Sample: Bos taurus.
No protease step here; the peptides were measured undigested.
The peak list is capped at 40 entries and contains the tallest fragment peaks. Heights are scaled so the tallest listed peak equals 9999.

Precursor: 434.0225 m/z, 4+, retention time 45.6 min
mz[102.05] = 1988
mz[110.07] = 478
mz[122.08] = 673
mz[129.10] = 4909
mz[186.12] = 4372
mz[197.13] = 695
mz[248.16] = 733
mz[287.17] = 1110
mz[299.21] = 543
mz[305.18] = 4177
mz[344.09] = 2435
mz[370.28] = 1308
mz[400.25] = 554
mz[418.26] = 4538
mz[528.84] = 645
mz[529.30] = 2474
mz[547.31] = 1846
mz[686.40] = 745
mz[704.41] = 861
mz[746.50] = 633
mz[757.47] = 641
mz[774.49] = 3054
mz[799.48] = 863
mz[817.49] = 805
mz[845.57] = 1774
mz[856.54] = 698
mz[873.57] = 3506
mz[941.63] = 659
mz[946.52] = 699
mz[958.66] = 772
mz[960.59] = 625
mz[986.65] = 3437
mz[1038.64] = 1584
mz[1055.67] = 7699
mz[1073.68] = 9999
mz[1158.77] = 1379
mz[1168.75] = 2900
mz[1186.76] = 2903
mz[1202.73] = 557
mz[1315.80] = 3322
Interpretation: KKIPGIHVLSLEIGKT
Posterior probability: 99%
Share of listed intensity explained: 86%
Cleavages seen: 10 of 15
Source protein: Palmitoyl-protein thioesterase 1 (PPT1, P45478)
Position in protein: 60-75
Taxon: Bos taurus
Order not fixed by the main ion series: P4-H7, K15-T16
Peaks accounted for: y2 248.16; y3 305.18; y4 418.26; y5 547.31; b2++ 129.10; b3 370.28; b7 774.49; b8 873.57; b9 986.65; b10 1073.68; b11 1186.76; b12 1315.80; y1-H2O 102.05; y3-H2O 287.17; y4-H2O 400.25; y5-H2O 529.30; b7-NH3 757.47; b8-NH3 856.54; b10-H2O 1055.67; b11-H2O 1168.75; a7 746.50; a8 845.57; a9 958.66; a11 1158.77; int. GK 186.12; int. IGK 299.21; Imm-H 110.07